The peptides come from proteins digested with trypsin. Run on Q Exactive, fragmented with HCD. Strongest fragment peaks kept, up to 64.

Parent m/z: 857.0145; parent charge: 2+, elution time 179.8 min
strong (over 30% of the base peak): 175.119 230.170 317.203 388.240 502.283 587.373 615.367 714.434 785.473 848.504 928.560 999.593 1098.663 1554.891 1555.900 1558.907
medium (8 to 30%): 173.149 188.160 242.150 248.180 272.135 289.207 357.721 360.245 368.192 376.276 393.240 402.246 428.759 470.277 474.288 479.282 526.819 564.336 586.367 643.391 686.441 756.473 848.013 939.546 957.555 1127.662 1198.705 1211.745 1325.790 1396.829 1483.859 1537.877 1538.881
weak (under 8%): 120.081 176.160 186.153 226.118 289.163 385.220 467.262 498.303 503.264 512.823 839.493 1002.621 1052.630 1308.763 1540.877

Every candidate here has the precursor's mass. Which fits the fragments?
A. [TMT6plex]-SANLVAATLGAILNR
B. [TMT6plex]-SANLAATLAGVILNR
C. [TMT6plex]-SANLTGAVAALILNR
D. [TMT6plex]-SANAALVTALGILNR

The answer is A. Matched b and y ions by option: 21 for A, 13 for B, 13 for C and 13 for D.

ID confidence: very strong, 99%
What each peak is: cleaved tag = 230.170, b3 = 502.283, b4 = 615.367, b5 = 714.434, y10 = 999.593, y1 = 175.119, y11 = 1098.663, a4 = 587.373, b6 = 785.473, b1 = 317.203, precursor-NH3++ = 848.504, y9 = 928.560, b2 = 388.240, y14 = 1396.829, y13 = 1325.790, a1 = 289.207, y2-NH3 = 272.135, b8 = 957.555, y12 = 1211.745, b11 = 1198.705, a3 = 474.288, y6 = 643.391, b8-H2O = 939.546, a2 = 360.245, b10 = 1127.662, internal VAA = 242.150, precursor-H2O++ = 848.013, a5 = 686.441, y7 = 756.473, y3 = 402.246, y5 = 586.367, y3-NH3 = 385.220, y2 = 289.163, y4-NH3 = 498.303, y13-NH3 = 1308.763, b9-H2O = 1052.630